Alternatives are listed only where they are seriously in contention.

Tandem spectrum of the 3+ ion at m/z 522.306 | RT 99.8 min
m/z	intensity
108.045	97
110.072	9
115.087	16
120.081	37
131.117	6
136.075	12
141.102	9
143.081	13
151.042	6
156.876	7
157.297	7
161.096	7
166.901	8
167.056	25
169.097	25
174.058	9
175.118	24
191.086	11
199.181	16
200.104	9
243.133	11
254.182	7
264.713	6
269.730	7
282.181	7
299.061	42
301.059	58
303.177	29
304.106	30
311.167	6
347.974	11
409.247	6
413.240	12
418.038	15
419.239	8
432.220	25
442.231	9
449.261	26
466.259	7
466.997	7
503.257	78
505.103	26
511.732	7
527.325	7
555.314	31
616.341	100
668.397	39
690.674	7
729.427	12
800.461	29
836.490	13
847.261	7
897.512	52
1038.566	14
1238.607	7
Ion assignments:
- 175.118: y(1)
- 303.177: y(2)
- 432.220: y(3)
- 503.257: y(4)
- 616.341: y(5)
- 729.427: y(6)
- 800.461: y(7)
- 897.512: y(8)
- 449.261: y(8)²⁺
- 143.081: b(2)
- 200.104: b(3)
- 442.231: b(5)
- 555.314: b(6)
- 668.397: b(7)
- 836.490: b(9)
- 115.087: a(2)
- 141.102: internal PA-CO
- 169.097: internal PA
- 243.133: internal LE
- 282.181: internal LPA
- 413.240: internal GLEL
Interpretation: AAGLELLPAILAEQR (99%)
Intensity explained: 51% | Bonds covered: 12 of 14 | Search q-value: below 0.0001 | Source protein: Transcriptional regulator, GntR family (Pden_3435, A1B7L2) | Protein's organism: Paracoccus denitrificans

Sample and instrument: The sample was obtained from Paracoccus denitrificans SD1. Cell pellets lysed in detergent with heat and sonication, reduced (TCEP), alkylated (iodoacetamide), SP3 cleanup and tryptic digest, C18 desalting; nanoLC C18 reversed-phase, Orbitrap, data-independent acquisition. Conditions of this sample: material: cells. The digest was prepared with trypsin. Instrument used: Orbitrap Exploris 480. Fragmentation used: HCD.